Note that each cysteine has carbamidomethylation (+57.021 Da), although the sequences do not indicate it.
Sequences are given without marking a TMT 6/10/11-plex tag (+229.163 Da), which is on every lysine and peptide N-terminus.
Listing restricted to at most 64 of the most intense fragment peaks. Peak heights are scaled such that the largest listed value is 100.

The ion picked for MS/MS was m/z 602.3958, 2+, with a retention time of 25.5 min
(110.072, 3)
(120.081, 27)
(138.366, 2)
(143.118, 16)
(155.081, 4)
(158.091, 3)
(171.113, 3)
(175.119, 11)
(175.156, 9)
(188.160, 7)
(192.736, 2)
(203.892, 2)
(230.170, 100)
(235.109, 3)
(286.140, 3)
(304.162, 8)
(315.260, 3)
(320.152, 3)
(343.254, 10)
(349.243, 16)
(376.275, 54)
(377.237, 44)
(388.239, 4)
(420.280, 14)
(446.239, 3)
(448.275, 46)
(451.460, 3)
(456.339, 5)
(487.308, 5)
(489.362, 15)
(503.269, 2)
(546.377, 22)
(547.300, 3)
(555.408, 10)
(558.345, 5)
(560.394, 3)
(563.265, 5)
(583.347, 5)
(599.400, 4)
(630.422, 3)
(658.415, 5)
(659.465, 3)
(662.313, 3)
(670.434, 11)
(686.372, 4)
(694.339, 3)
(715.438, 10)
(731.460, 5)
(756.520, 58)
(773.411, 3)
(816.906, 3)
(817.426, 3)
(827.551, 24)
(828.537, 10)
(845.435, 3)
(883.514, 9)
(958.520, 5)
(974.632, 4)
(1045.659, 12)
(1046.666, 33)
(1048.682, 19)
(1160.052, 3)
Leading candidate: FAPLGLK
Confidence: 0.99
Matched intensity: 64%
Bond coverage: 6 of 6
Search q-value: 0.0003
Species: Qipengyuania flava
Residues whose order the peaks leave open: none
Annotation:
120.081 → immonium F
143.118 → int. LG-CO
171.113 → int. LG
230.170 → intact tag
349.243 → a(1)+
376.275 → y(1)+
377.237 → b(1)+
420.280 → a(2)+
448.275 → b(2)+
489.362 → y(2)+
546.377 → y(3)+
630.422 → a(4)+
658.415 → b(4)+
659.465 → y(4)+
715.438 → b(5)+
756.520 → y(5)+
827.551 → y(6)+

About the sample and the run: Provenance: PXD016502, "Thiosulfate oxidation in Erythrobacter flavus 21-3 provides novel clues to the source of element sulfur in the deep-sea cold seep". organism=Qipengyuania flava. Cells lysed in 8 M urea with sonication, reduced, alkylated and digested with trypsin; TMT labelled; high-pH reversed-phase fractionation into 18 fractions; nanoLC-MS/MS on a Q Exactive Plus with an EASY-nLC 1000. Sample conditions: strain: 21-3; genome: CP032228; material: cells; genotype: wild type; medium: 2216E marine broth in artificial seawater. The protease used was trypsin. Fragment spectra were generated by HCD and measured on Q Exactive Plus.